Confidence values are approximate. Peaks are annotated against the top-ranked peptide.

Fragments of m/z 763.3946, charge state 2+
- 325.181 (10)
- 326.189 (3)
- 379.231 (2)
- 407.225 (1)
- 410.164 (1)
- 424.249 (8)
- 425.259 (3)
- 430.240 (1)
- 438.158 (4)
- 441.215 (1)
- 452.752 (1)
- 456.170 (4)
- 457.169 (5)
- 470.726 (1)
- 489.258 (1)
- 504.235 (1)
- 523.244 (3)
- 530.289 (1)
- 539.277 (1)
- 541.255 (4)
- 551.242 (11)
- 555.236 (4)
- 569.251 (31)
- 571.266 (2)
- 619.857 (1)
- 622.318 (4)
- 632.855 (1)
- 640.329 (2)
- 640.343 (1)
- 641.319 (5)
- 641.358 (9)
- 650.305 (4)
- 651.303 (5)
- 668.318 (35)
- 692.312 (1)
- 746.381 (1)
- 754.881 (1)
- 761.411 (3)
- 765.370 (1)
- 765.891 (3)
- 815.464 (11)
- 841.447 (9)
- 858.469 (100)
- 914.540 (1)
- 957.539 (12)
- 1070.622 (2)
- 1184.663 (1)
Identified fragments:
mz,ion
858.469,y7
957.539,y8 +V
1070.622,y9 +L
1184.663,y10 +N
641.358,y11++ +P
456.170,b4
569.251,b5 +L
668.318,b6 +V
765.370,b7 +P
841.447,y7-NH3
438.158,b4-H2O
551.242,b5-H2O
650.305,b6-H2O
541.255,a5
754.881,parent-NH3++
325.181,int PNL
424.249,int PNLV
Rank 1: EDPNLVPSITNK[Carbamyl]R, 85%
Theoretical neutral mass: 1524.7896 Da
Error: -9.8 ppm
Bonds covered: 6 of 12
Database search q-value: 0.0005
Precursor neutral mass: 1524.775 Da
Residues whose order the peaks leave open: E1-D2, S8-R13

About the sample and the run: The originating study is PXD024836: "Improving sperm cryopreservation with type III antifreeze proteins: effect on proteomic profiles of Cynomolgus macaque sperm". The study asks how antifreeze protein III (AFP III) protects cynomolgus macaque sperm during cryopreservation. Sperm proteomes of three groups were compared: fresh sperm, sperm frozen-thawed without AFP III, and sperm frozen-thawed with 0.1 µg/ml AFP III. Sample details: organism: Macaca fascicularis; material: sperm. enzyme=trypsin. The mass spectrometer used for acquisition was timsTOF Pro.